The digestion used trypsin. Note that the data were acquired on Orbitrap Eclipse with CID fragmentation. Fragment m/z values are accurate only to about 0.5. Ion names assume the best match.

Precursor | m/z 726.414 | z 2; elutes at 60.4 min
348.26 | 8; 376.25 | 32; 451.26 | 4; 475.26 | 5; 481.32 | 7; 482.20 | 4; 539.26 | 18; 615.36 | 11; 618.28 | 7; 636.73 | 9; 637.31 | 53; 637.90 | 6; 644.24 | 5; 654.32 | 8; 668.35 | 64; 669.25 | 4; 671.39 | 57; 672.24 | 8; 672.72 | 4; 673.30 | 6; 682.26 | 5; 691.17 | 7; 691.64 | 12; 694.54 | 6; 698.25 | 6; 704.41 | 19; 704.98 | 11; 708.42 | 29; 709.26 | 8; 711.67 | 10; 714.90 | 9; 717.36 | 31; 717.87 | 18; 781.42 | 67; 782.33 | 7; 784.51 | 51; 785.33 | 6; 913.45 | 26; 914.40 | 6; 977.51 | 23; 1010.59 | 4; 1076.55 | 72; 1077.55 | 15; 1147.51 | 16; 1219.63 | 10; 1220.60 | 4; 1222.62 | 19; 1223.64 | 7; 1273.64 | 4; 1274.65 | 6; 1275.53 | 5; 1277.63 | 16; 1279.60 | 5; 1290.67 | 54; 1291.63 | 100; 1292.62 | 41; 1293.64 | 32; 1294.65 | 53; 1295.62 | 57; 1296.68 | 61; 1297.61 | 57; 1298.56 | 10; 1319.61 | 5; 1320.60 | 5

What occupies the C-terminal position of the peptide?
It is arginine (R).

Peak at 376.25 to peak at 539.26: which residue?
Delta = 163.01; match: tyrosine (Y) (residue mass 163.06).

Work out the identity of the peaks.
y4: 475.26
y6 +PV: 671.39
y7 +I: 784.51
y8 +E: 913.45
y9 +Y: 1076.55
b1 +(+304.21)-A: 376.25
b2 +Y: 539.26
b3 +E: 668.35
b4 +I: 781.42
b6 +PV: 977.51
b9 +TQA: 1277.63
y6-NH3: 654.32
a1: 348.26
parent-H2O^2: 717.36
b3 M+1: 669.25
y6 M+1: 672.24
b4 M+1: 782.33
y7 M+1: 785.33
y8 M+1: 914.40
y9 M+1: 1077.55

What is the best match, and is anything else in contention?
(+304.21)-AYEIPVTQAR
How sure: 0.99
Also possible: none

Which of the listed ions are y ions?
y4, y6, y7, y8 and y9.

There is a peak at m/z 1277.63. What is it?
That's b9 at m/z 1277.63, in other words the first 9 residues (AYEIPVTQA), charge 1+.

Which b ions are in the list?
b1, b2, b3, b4, b6 and b9.

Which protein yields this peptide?
Antitoxin (J4032_21270, A0ABY3WQB8), residues 2 to 11 (shared; other genes: 1).